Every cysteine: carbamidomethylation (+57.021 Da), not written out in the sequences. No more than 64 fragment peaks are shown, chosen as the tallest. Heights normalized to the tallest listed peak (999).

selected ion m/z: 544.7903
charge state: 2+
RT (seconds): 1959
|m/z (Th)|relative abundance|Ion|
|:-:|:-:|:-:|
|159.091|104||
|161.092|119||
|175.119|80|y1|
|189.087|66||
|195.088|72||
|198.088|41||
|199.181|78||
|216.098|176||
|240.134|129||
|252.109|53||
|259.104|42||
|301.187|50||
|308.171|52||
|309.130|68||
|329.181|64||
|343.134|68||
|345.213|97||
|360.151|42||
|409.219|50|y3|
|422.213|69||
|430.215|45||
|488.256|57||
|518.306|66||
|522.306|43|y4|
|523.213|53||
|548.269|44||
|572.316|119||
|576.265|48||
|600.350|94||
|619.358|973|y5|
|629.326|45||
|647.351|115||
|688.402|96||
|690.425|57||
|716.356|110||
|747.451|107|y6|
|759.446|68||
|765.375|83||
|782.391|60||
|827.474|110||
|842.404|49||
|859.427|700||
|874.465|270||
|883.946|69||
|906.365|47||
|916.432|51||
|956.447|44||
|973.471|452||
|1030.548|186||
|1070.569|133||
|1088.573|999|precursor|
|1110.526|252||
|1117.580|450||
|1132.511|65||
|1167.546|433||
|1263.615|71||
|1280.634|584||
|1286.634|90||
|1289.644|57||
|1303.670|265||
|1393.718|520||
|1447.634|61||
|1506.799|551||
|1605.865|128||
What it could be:
1. [Gln->pyro-Glu]-QTEKPLFSR (prob. 90%)
Modifications: cyclisation to pyroglutamate on the N-terminus
Calculated monoisotopic mass: 1087.5662 Da
Precursor mass error: -0.1 ppm
Cleavages seen: 5 of 8
Neutral mass: 1087.566 Da

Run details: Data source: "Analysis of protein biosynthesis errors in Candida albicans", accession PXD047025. Organism(s): Candida albicans. Conditions of this sample: strain: T0; genotype: wild type; material: cells; medium: YPD; time: exponential phase (OD 1.0-1.5). Digestion was done with trypsin. Which instrument? Q Exactive.